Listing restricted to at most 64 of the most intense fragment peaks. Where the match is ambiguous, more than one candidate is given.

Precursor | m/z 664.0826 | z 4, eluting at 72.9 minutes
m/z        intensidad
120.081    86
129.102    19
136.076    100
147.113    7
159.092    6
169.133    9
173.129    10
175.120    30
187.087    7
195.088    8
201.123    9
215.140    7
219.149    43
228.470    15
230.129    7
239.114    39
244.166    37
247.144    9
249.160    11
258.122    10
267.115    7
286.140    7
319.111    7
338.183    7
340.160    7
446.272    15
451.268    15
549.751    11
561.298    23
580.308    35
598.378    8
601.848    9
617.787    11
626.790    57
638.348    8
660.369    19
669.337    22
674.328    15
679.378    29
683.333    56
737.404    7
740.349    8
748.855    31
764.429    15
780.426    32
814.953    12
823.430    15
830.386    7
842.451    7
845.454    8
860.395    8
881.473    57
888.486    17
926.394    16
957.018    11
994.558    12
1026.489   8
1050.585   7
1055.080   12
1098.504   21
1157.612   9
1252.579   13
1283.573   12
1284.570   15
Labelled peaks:
* 136.076 = imm(Y)
* 173.129 = TV-CO internal
* 175.120 = y1
* 201.123 = TV internal
* 215.140 = LT internal
* 239.114 = b2
* 338.183 = y2
* 340.160 = b3
* 451.268 = y3
* 549.751 = b10²⁺
* 580.308 = y4
* 617.787 = b12-H2O²⁺
* 626.790 = b12²⁺
* 674.328 = b13-H2O²⁺
* 679.378 = y5
* 683.333 = b13²⁺
* 740.349 = b14-NH3²⁺
* 748.855 = b14²⁺
* 780.426 = y6
* 830.386 = b15²⁺
* 881.473 = y7
* 994.558 = y8
* 1098.504 = b10
* 1157.612 = y9
* 1252.579 = b12
Matches:
1. THTMLGREGDPGIMYLTTVELYR | 0.99
Mods: none; Monoisotopic mass: 2652.3040 Da; Explained intensity: 52%; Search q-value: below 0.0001; Protein match: Kinesin-like protein KIF18B (KIF18B, Q86Y91); Organism: Homo sapiens; Neutral mass: 2652.301 Da; Order not fixed by the main ion series: T1-H2, M4-D10, P11-G12

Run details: The biological material was derived from Homo sapiens. Recorded for this sample: strain: HEK-293T; material: nuclear extract; extract: mNeonGreen-Trap immunoprecipitation. Protein cleavage by trypsin. The peptide ions were fragmented by HCD; the mass spectrometer was Orbitrap Exploris 480.